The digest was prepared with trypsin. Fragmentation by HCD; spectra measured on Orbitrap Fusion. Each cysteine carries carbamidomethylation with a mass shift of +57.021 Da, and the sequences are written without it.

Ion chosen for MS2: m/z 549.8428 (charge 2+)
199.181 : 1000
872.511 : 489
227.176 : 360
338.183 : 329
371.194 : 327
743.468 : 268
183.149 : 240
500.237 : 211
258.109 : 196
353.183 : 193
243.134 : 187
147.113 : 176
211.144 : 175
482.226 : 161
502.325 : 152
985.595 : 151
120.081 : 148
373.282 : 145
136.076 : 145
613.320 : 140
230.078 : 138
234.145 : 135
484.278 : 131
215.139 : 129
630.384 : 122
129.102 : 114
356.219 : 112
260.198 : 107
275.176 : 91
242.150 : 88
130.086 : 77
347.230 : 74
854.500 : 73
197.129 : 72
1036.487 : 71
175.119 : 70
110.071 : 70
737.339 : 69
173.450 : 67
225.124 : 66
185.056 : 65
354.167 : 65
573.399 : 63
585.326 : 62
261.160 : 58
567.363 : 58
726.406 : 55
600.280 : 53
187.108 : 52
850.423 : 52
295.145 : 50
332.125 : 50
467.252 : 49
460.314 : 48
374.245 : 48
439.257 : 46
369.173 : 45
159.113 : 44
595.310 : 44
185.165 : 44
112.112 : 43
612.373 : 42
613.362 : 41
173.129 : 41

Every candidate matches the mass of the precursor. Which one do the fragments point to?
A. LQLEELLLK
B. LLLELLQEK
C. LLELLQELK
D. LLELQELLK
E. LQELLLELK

Candidate D, LLELQELLK.

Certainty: 0.98
Peak annotations: 147.113 y1, 260.198 y2, 373.282 y3, 502.325 y4, 630.384 y5, 743.468 y6, 872.511 y7, 985.595 y8, 227.176 b2, 356.219 b3, 726.406 b6, 129.102 y1-18, 130.086 y1-17, 612.373 y5-18, 613.362 y5-17, 854.500 y7-18, 199.181 a2, 215.139 int. LE-28, 225.124 int. LE-18, 242.150 int. LQ, 243.134 int. LE, 258.109 int. QE, 353.183 int. ELQ-18, 371.194 int. ELQ, 484.278 int. LELQ, 500.237 int. ELQE